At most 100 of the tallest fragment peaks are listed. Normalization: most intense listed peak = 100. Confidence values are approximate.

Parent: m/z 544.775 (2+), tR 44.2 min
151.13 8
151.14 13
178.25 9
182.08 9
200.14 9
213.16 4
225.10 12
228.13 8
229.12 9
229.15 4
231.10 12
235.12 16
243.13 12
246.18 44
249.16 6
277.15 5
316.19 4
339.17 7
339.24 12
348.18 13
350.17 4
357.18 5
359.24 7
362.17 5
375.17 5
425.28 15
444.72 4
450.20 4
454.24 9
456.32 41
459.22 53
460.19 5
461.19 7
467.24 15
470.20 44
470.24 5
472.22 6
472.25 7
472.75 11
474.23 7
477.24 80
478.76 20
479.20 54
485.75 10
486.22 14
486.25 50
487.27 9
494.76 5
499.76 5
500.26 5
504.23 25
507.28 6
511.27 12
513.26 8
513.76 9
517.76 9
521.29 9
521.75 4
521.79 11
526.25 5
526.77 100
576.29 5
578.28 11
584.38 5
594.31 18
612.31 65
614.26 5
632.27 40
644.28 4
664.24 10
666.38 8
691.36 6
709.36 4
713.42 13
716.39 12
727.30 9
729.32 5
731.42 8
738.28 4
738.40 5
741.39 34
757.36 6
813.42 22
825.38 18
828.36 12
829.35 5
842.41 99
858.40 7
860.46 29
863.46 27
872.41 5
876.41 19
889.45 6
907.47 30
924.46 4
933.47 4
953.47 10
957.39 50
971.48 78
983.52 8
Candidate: HPLYTPPTY, very high, 99%
Modified residues: none; Chemical formula: C53H73N11O14; Calculated monoisotopic mass: 1087.5338 Da; Intensity explained: 20%; Backbone bonds with an ion: 5 of 8; Protein match: Very-long-chain enoyl-CoA reductase (TECR, Q9NZ01); Residues: 181-189; Observed mass: 1087.535 Da; Order taken from the database: H1-P2, L3-Y4, P7-T8
What each peak is: 182.08 [y1], 235.12 [b2], 362.17 [y3-18], 454.24 [b8^2], 459.22 [y4-18], 477.24 [y4], 511.27 [b4], 578.28 [y5], 594.31 [b5-18], 612.31 [b5], 691.36 [b6-18], 709.36 [b6], 889.45 [b8-18], 907.47 [b8], 933.47 [y8-18]
Probable co-eluting peptide: VLYHVETEV/2 at m/z 544.78, with 213.16 [b2], 348.18 [y3], 576.29 [y5], 741.39 [b6], 876.41 [y7], 971.48 [b8]

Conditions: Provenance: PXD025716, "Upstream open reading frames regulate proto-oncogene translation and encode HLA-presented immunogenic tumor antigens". The biological material was derived from Homo sapiens. Experimental condition: material: CD34-enriched hematopoietic progenitor cells from mobilized blood; clinical group: benign (no hematological malignancy); extract: HLA class I peptides (W6/32 immunoaffinity); method: nano-LC-MS/MS, Orbitrap Fusion Lumos, CID, positive. Enzyme: none (no digestion step). The peptide ions were fragmented by CID.